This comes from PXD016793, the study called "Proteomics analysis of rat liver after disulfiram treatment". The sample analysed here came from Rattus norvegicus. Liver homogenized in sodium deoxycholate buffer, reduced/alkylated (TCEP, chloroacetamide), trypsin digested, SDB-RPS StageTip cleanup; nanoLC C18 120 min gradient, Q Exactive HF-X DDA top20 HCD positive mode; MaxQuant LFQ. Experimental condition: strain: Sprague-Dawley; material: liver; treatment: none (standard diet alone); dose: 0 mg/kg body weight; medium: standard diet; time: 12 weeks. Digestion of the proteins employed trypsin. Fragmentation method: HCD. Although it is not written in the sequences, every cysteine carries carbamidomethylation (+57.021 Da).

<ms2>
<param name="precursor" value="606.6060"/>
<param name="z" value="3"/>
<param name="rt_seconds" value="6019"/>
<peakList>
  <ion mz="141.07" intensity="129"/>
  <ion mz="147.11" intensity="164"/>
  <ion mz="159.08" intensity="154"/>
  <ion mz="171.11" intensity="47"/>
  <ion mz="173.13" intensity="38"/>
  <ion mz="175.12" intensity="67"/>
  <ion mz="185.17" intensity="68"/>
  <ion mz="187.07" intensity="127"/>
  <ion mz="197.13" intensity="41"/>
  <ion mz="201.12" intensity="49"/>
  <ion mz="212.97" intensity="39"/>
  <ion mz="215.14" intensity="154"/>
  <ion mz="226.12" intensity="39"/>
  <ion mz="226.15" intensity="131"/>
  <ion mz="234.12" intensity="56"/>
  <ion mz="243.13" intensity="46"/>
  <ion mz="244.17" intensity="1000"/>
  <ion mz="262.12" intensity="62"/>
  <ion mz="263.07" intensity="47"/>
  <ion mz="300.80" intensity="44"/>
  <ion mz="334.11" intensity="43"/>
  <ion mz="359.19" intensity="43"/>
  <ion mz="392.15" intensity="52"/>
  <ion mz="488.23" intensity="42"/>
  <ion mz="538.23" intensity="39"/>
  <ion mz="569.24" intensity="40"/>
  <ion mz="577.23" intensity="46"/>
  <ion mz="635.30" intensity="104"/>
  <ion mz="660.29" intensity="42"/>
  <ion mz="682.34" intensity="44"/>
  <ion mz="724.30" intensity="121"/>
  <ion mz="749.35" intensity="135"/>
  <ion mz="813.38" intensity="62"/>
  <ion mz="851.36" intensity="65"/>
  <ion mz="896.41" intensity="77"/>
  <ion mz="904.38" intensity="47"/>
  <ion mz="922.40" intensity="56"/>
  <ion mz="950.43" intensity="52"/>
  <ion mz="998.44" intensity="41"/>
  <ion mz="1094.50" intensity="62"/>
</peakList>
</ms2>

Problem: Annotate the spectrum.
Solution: y(1) (147.11), a(2) (159.08), b(2) (187.07), y(2)-H2O (226.15), int FN-CO (234.12), y(2) (244.17), int FN (262.12), int M(ox)D (263.07), b(3) (334.11), y(3) (359.19), int FED (392.15), y(4) (488.23), int M(ox)DKF (538.23), b(5) (577.23), y(5) (635.30), b(6) (724.30), y(6) (749.35), y(7) (896.41), b(8)-H2O (904.38), b(8) (922.40), y(9) (1094.50)

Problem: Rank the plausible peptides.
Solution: GEM(ox)DKFPTFNFEDPK
Conf.: 0.99